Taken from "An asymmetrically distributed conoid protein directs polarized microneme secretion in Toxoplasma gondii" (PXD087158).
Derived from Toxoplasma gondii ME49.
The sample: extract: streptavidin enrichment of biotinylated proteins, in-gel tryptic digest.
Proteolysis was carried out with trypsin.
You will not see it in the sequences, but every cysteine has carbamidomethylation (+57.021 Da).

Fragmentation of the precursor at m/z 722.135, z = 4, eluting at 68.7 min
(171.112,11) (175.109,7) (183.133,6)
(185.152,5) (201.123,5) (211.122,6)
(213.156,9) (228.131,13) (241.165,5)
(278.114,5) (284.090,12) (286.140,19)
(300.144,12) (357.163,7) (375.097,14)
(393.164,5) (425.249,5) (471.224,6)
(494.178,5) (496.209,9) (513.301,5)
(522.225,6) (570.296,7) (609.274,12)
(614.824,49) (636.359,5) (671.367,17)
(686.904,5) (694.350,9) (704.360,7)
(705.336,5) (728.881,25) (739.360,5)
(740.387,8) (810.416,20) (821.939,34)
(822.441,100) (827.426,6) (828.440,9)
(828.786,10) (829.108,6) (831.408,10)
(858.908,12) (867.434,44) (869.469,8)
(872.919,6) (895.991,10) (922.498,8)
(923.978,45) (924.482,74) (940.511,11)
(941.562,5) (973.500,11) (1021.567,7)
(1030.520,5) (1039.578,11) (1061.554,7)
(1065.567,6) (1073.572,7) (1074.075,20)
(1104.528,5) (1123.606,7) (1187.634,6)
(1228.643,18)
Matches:
* GIDVQQVSLVINYDLPATKENYIHR | 99%
Modified residues: none
Elemental formula: C129H205N35O40
Theoretical neutral mass: 2884.5083 Da
Backbone bonds with an ion: 12 of 24
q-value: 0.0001
From protein: RNA helicase (TGME49_250770, A0A125YLG2)
Measured neutral mass: 2884.511 Da
Stretches of unproven order: G1-I2, V4-V7, P16-K19, E20-R25
Ions assigned: b2+ 171.11; b3+ 286.14; y10++ 614.82; y11++ 671.37; y12++ 728.88; b7+ 740.39; y13++ 810.42; b8+ 827.43; y6+ 831.41; y14++ 867.43; b9-H2O+ 922.50; y15++ 923.98; y15++ iso1 924.48; b9+ 940.51; y16++ 973.50; b10-H2O+ 1021.57; b10+ 1039.58; y18++ 1073.57; y10+ 1228.64